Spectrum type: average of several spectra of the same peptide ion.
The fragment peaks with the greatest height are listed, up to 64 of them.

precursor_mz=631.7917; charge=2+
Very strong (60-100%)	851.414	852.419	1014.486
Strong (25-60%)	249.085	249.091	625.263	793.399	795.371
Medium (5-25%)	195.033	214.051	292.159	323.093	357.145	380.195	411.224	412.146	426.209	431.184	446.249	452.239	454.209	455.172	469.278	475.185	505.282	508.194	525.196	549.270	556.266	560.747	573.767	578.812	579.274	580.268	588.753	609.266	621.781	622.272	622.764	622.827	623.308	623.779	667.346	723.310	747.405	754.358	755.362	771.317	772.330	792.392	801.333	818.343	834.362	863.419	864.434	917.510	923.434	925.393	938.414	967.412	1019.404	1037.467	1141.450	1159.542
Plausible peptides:
#1 TM(ox)YPSYPYPK (confidence 0.99)
PTMs: oxidation on M2
Calculated monoisotopic mass: 1261.5689 Da
Backbone bonds with an ion: 5 of 9
Order not shown by the fragments: T1-M2, Y6-Y8, P9-K10
Marked peaks: 249.091 [b2], 412.146 [b3], 426.209 [y7++], 622.764 [precursor-H2O++], 667.346 [y5], 754.358 [y6], 834.362 [y7-NH3], 851.414 [y7], 1014.486 [y8], 1019.404 [b8]

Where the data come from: Organism: Zea mays. Fragmentation was carried out by CID.